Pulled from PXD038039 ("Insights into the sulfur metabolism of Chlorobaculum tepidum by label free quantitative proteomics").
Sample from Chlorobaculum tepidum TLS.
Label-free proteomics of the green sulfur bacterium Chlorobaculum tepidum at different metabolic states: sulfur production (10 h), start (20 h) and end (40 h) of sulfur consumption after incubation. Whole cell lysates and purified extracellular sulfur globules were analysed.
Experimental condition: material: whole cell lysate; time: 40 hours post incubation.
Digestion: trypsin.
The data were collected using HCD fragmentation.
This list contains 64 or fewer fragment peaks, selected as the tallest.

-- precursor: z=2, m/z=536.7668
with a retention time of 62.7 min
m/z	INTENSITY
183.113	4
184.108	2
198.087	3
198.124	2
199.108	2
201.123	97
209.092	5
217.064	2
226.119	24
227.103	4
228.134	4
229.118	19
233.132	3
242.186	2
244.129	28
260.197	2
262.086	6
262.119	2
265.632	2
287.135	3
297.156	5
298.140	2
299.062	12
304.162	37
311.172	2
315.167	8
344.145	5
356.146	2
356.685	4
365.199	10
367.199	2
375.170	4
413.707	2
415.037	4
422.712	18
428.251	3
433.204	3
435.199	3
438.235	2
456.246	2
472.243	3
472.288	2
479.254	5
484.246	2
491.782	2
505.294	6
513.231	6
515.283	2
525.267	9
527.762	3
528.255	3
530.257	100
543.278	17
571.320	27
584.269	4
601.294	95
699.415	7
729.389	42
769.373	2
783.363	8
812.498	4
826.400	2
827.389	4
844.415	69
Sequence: DIDKAPEER
Match confidence: very strong
Chemical formula: C44H73N13O18
Calculated monoisotopic mass: 1071.5197 Da
Share of listed intensity explained: 81%
Backbone bonds with an ion: 7 of 8
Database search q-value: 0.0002
From protein: Elongation factor Tu (tuf, Q8KAH0)
Protein positions: 49-57
Taxon: Chlorobaculum tepidum
Precursor neutral mass: 1071.519 Da
Cleavage: one end was not made by the enzyme
Peak assignments: [(304.162, "y2"), (433.204, "y3"), (530.257, "y4"), (265.632, "y4^2"), (601.294, "y5"), (729.389, "y6"), (365.199, "y6^2"), (844.415, "y7"), (422.712, "y7^2"), (479.254, "y8^2"), (229.118, "b2"), (344.145, "b3"), (472.243, "b4"), (543.278, "b5"), (769.373, "b7"), (287.135, "y2-NH3"), (513.231, "y4-NH3"), (584.269, "y5-NH3"), (356.685, "y6-NH3^2"), (826.400, "y7-H2O"), (827.389, "y7-NH3"), (413.707, "y7-H2O^2"), (525.267, "b5-H2O"), (201.123, "a2"), (515.283, "a5"), (527.762, "parent-H2O^2"), (528.255, "parent-NH3^2"), (199.108, "internal PE-CO"), (209.092, "internal PE-H2O"), (227.103, "internal PE"), (244.129, "internal DK"), (298.140, "internal APE"), (315.167, "internal DKA"), (356.146, "internal PEE"), (428.251, "internal IDKA")]